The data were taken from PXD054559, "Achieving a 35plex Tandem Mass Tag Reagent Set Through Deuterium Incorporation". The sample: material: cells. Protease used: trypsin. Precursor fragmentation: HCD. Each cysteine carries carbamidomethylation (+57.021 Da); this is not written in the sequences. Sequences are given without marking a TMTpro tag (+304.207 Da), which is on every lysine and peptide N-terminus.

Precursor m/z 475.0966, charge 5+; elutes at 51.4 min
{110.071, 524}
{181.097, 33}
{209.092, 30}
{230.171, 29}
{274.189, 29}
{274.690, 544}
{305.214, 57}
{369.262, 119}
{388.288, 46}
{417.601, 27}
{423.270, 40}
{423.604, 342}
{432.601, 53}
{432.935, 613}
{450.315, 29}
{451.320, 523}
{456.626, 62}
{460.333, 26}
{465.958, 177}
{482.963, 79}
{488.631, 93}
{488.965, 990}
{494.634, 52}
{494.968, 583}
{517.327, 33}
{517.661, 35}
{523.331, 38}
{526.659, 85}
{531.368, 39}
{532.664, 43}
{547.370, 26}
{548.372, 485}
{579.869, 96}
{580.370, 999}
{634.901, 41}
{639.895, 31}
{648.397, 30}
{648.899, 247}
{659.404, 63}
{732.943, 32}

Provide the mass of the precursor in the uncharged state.
The neutral mass is 2370.447 Da, from (m/z − 1.00728) × 5.

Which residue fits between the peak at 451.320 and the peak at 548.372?
Difference 97.052, in line with proline (P) (residue mass 97.053).

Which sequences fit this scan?
- KPLPDHVSIVEPK 99%

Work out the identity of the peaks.
110.071 → Imm-H
274.690 → y2 2+
305.214 → tag ion
369.262 → b1 2+
432.935 → b6 3+
451.320 → y1
465.958 → b7 3+
494.968 → b8 3+
532.664 → b9 3+
548.372 → y2
580.370 → b5 2+
639.895 → b6-H2O 2+
648.899 → b6 2+
659.404 → y3-H2O
732.943 → b8-H2O 2+

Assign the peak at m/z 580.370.
The peak at m/z 580.370 is the ion b5 2+, which here means the first 5 residues (KPLPD), charge 2+.

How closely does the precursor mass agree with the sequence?
Theoretical m/z 475.0964; mass error +0.4 ppm.

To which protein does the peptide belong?
Small ribosomal subunit protein uS3 (RPS3, P23396), residues 202 to 214.